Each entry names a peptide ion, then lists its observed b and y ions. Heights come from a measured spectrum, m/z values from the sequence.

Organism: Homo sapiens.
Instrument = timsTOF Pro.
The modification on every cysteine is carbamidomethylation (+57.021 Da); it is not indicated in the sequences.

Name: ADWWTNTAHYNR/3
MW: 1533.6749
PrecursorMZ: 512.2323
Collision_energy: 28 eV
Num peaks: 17
289.162 18 y2+
330.664 25 y5++
373.151 26 b3+
381.188 24 y6++
438.210 22 y7++
452.225 55 y3+
488.733 100 y8++
542.236 17 b9++
581.773 24 y9++
589.284 17 y4+
660.321 31 y5+
674.813 24 y10++
732.326 12 y11++
761.369 24 y6+
875.368 13 b7+
875.412 17 y7+
976.460 11 y8+

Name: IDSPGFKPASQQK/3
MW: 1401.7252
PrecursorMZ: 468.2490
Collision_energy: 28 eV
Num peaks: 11
275.171 76 y2+
490.262 63 y4+
544.298 73 y10++
561.299 56 y5+
587.814 100 y11++
645.328 52 y12++
658.352 47 y6+
786.447 42 y7+
913.478 40 b9+
990.537 19 y9+
1087.589 48 y10+

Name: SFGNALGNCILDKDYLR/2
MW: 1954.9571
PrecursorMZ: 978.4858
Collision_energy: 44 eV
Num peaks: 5
292.129 67 b3+
694.388 57 y5+
922.499 76 y7+
1034.472 45 b10+
1366.678 100 y11+

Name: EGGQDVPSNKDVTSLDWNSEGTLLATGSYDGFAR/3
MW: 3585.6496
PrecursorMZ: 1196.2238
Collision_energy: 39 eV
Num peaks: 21
450.246 50 y4+
487.178 35 b5+
565.273 31 y5+
586.247 72 b6+
779.381 83 y15++
815.368 76 y7+
872.390 60 y8+
914.921 82 b17++
971.943 43 b18++
973.437 96 y9+
1015.458 83 b19++
1044.474 96 y10+
1127.496 99 b11+
1157.559 83 y11+
1215.556 31 b23++
1226.565 85 b12+
1270.643 12 y12+
1272.098 100 b24++
1307.617 86 b25++
1428.712 26 y14+
1501.212 18 y28++

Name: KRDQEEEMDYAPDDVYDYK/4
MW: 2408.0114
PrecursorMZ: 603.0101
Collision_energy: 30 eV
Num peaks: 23
294.637 62 y4++
310.176 65 y2+
344.171 54 y5++
393.691 49 b6++
425.203 48 y3+
458.212 85 b7++
507.724 39 y8++
523.732 42 b8++
543.243 61 y9++
581.246 100 b9++
588.266 77 y4+
657.331 52 b5+
662.777 67 b10++
687.335 34 y5+
698.296 26 b11++
786.374 56 b6+
802.362 40 y6+
911.383 55 b15++
915.417 36 b7+
917.389 29 y7+
1014.441 44 y8+
1161.484 10 b9+
1324.547 12 b10+

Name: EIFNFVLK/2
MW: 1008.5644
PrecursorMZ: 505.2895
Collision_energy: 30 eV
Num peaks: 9
243.134 52 b2+
260.197 58 y2+
359.265 100 y3+
506.334 46 y4+
620.377 63 y5+
651.314 36 b5+
750.382 29 b6+
767.445 95 y6+
880.529 58 y7+

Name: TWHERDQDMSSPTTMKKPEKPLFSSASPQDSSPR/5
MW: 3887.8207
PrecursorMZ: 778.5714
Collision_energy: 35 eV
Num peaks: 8
516.241 88 y10++
534.728 64 b8++
561.263 99 y5+
689.321 66 y6+
786.374 18 y7+
825.364 21 b6+
944.443 100 y9+
1373.554 41 b11+

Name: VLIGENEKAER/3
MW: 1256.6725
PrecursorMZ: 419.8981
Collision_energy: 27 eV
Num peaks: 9
375.199 69 y3+
466.725 68 y8++
503.294 100 y4+
579.809 43 y10++
632.336 21 y5+
746.379 66 y6+
875.422 45 y7+
883.488 26 b8+
932.443 50 y8+

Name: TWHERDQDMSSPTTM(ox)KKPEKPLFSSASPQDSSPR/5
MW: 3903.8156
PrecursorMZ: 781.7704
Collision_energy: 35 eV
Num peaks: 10
288.134 92 b2+
393.691 100 y7++
425.193 39 b3+
446.236 81 y4+
534.728 78 b8++
561.263 18 y5+
689.321 35 y6+
786.374 27 y7+
873.406 28 y8+
1373.554 29 b11+

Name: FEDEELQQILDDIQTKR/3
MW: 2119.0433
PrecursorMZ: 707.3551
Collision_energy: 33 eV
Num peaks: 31
277.118 35 b2+
303.214 16 y2+
323.206 11 y5++
380.719 9 y6++
392.145 33 b3+
404.262 13 y3+
438.233 9 y7++
494.775 11 y8++
521.188 12 b4+
532.320 35 y4+
551.317 7 y9++
615.346 28 y10++
645.404 51 y5+
650.230 33 b5+
679.375 28 y11++
735.917 34 y12++
760.431 35 y6+
763.314 23 b6+
800.439 27 y13++
864.960 29 y14++
875.458 48 y7+
891.373 9 b7+
922.473 100 y15++
986.995 21 y16++
988.542 67 y8+
1019.432 16 b8+
1101.626 14 y9+
1132.516 6 b9+
1229.685 12 y10+
1357.743 4 y11+
1470.828 4 y12+

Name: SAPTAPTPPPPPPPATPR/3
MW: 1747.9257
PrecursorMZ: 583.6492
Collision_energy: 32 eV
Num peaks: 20
256.129 65 b3+
272.172 43 y2+
319.685 40 y6++
368.211 54 y7++
416.737 92 y8++
428.214 42 b5+
444.257 42 y4+
465.264 62 y9++
513.790 29 y10++
541.309 48 y5+
562.317 48 y11++
626.314 38 b7+
638.362 100 y6+
723.367 32 b8+
735.415 60 y7+
820.420 24 b9+
832.468 56 y8+
929.520 61 y9+
1026.573 51 y10+
1123.626 50 y11+